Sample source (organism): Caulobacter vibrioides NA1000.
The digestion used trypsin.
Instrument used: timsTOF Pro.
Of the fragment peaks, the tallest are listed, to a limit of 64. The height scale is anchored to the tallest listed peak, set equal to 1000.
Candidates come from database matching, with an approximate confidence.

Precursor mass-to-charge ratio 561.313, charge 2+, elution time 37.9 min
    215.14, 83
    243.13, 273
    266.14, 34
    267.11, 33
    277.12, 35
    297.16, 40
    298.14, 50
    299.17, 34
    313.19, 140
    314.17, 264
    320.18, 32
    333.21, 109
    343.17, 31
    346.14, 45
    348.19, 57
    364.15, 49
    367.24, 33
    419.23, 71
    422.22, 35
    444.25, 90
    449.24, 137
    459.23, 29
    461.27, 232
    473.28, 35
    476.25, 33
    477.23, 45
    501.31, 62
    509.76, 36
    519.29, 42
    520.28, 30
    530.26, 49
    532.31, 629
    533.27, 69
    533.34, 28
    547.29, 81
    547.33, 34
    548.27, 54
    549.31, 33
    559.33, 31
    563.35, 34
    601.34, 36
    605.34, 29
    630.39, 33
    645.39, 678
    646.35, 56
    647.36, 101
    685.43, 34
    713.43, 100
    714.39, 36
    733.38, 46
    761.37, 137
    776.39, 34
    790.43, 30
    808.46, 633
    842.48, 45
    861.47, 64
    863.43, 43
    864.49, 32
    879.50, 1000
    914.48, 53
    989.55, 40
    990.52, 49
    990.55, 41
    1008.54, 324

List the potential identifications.
LEAYIAQVSK, probability 99%

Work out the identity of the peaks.
215.14: a2 | 243.13: b2 | 299.17: internal AQV | 313.19: internal IAQ | 314.17: b3 | 333.21: y3 | 348.19: internal AYI | 364.15: internal EAY | 449.24: a4 | 459.23: b4-H2O | 461.27: y4 | 476.25: internal YIAQ | 477.23: b4 | 532.31: y5 | 645.39: y6 | 808.46: y7 | 879.50: y8 | 990.52: y9-H2O | 1008.54: y9

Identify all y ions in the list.
y3, y4, y5, y6, y7, y8 and y9.